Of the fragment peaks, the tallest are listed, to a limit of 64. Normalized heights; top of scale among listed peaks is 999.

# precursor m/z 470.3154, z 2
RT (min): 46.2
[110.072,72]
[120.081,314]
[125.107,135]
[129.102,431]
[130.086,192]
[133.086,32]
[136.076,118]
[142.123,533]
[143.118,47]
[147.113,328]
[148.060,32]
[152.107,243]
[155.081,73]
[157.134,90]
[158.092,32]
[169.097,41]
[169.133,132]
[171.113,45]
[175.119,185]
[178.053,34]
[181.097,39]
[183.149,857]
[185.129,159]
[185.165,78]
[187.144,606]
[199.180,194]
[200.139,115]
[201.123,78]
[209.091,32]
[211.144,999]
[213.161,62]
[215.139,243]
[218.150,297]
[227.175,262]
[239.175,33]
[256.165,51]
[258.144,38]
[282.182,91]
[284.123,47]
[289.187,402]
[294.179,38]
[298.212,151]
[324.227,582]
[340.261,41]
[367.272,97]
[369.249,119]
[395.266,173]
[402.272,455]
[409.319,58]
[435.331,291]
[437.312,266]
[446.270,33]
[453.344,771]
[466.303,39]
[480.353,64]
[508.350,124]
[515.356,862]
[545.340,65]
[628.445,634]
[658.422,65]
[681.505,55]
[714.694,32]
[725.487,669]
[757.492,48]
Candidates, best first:
  LTPLILAAK, 50%
  LTPLIIAAK, 50%
The sequence fits with Ile and with Leu.
Precursor neutral mass: 938.616 Da
Matched peaks (top candidate):
y1-H2O+ 129.102
y1-NH3+ 130.086
y1+ 147.113
a2+ 187.144
y2-H2O+ 200.139
y2-NH3+ 201.123
b2+ 215.139
y2+ 218.150
int. LAA 256.165
y3+ 289.187
b3-H2O+ 294.179
int. ILA 298.212
int. PLI 324.227
int. LIL 340.261
int. ILAA 369.249
y4+ 402.272
int. PLIL 437.312
int. PLILA 508.350
y5+ 515.356
y6+ 628.445
y7+ 725.487

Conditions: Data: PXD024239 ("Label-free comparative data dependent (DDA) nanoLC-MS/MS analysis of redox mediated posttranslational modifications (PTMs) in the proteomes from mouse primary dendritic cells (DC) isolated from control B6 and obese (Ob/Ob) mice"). Sample origin: Mus musculus. The study asks whether obesity and type 2 diabetes-like metabolic conditions increase glycation, glycoxidation and carbonylation of proteins in antigen presenting cells. Dendritic cells were isolated from leptin-deficient Ob/Ob mice and age-matched C57BL/6 controls in biological triplicates, and label-free bottom-up proteomics mapped redox-mediated post-translational modifications. Proteins were proteolysed with trypsin. Analysis was carried out on Q Exactive HF.